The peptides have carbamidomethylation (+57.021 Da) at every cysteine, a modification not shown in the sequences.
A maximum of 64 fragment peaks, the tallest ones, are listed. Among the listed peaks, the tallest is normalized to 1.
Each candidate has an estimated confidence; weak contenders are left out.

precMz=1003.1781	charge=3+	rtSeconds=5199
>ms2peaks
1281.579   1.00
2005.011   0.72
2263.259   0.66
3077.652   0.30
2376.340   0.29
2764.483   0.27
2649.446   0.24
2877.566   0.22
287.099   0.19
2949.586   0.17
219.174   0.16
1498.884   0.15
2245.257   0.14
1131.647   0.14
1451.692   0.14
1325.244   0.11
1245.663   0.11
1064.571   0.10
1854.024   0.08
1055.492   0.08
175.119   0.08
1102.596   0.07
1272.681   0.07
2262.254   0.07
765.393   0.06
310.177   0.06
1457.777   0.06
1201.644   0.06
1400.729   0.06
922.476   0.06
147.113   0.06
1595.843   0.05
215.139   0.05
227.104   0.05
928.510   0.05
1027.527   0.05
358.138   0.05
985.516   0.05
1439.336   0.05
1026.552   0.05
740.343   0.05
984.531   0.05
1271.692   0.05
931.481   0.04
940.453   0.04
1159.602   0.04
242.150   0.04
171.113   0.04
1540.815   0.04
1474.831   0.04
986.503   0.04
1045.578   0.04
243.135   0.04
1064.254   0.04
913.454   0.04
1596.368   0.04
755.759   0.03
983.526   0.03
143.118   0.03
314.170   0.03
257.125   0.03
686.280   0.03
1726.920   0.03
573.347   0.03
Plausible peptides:
1. ETLLQDFRVVAQGVGIPEDSIFTMADR	0.90
Share of listed intensity explained: 36%; Backbone bonds with an ion: 12 of 26; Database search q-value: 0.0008; Protein's organism: Homo sapiens
Peak labels:
m/z 175.119: y1
m/z 740.343: y6
m/z 940.453: y8
m/z 1055.492: y9
m/z 1281.579: y11
m/z 1451.692: y13
m/z 2005.011: y19
m/z 1102.596: b9
m/z 1201.644: b10
m/z 1272.681: b11
m/z 1400.729: b12
m/z 1457.777: b13
m/z 1726.920: b16
m/z 985.516: b8-H2O
m/z 986.503: b8-NH3
m/z 1595.843: b15-H2O
m/z 257.125: int. AQG

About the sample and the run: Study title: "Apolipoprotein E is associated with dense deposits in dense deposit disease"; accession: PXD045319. The analysed material came from Homo sapiens. Proteins were proteolysed with trypsin.